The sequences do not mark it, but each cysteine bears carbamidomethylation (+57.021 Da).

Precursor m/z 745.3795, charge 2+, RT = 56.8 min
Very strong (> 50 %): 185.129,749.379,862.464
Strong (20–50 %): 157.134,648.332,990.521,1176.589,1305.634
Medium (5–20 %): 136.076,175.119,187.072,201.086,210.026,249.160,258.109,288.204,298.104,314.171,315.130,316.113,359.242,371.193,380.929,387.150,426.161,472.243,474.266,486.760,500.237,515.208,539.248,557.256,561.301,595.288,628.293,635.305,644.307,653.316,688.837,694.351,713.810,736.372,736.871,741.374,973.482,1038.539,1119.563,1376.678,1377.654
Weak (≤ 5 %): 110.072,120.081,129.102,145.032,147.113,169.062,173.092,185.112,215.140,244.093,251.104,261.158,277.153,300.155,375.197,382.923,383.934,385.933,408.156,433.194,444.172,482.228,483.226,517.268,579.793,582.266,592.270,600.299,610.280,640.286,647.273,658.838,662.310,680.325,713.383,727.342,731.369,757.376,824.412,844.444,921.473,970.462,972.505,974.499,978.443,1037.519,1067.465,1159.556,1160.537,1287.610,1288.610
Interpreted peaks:
mz,ion
175.12,y1 +R
288.20,y2 +L
359.24,y3 +A
474.27,y4 +D
561.30,y5 +S
648.33,y6 +S
749.38,y7 +T
375.20,y7++
862.46,y8 +L
990.52,y9 +Q
1119.56,y10 +E
1176.59,y11 +G
1305.63,y12 +E
653.32,y12++
1376.68,y13 +A
688.84,y13++
185.13,b2 +IA
314.17,b3 +E
371.19,b4 +G
500.24,b5 +E
628.29,b6 +Q
741.37,b7 +L
731.37,y7-H2O
844.44,y8-H2O
972.51,y9-H2O
486.76,y9-H2O++
1159.56,y11-NH3
579.79,y11-H2O++
1287.61,y12-H2O
1288.61,y12-NH3
644.31,y12-H2O++
680.33,y13-NH3++
482.23,b5-H2O
610.28,b6-H2O
824.41,b8-H2O
157.13,a2
472.24,a5
600.30,a6
713.38,a7
736.37,precursor-H2O++
736.87,precursor-NH3++
169.06,int(EG-H2O)
173.09,int(AE-CO)
187.07,int(EG)
201.09,int(AE)
215.14,int(LT)
258.11,int(EQ)
298.10,int(EGE-H2O)
300.16,int(DAL)
315.13,int(GEQ)
316.11,int(EGE)
387.15,int(AEGE)
444.17,int(EGEQ)
Proposed sequence: IAEGEQLTSSDALR
Confidence: 0.99
Modified residues: none | Calculated mass: 1488.7420 Da | Mass error: +1.6 ppm | Share of listed intensity explained: 76% | Backbone bonds with an ion: 13 of 13 | Organism: Pristionchus pacificus | Measured neutral mass: 1488.744 Da | Order not fixed by the main ion series: none

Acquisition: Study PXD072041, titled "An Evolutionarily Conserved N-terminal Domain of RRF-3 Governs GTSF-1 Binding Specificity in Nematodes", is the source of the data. Species in the dataset: Caenorhabditis briggsae and Pristionchus pacificus. Sample conditions: material: whole animals (gravid adults); genotype: wild type; treatment: IgG control (rabbit IgG); time: adult; extract: immunoprecipitation. Protease used: trypsin. Precursors were fragmented using HCD; instrument: Q Exactive Plus.